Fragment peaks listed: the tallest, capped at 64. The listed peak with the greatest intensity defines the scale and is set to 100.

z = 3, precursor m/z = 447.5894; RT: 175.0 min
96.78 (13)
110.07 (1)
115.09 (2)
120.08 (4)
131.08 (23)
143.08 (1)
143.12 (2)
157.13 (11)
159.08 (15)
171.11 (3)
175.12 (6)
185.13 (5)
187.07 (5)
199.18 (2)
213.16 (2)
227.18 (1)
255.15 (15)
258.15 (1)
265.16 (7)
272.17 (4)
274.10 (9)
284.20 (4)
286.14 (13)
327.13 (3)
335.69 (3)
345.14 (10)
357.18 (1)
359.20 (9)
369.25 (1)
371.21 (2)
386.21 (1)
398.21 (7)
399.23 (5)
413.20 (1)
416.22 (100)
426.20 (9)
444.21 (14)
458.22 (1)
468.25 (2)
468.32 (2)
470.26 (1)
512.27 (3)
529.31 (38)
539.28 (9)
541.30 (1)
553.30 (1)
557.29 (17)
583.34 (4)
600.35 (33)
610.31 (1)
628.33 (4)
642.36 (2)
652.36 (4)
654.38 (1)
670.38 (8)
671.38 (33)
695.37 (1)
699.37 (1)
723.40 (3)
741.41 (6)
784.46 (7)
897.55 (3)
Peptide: unidentified
Measured neutral mass: 1339.746 Da

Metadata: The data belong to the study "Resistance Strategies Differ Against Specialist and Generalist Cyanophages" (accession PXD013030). Recorded for this sample: organism: Synechococcus; treatment: cyanophage infection. Enzyme used for proteolysis: trypsin. The spectra come from Q Exactive, and fragmentation was by HCD.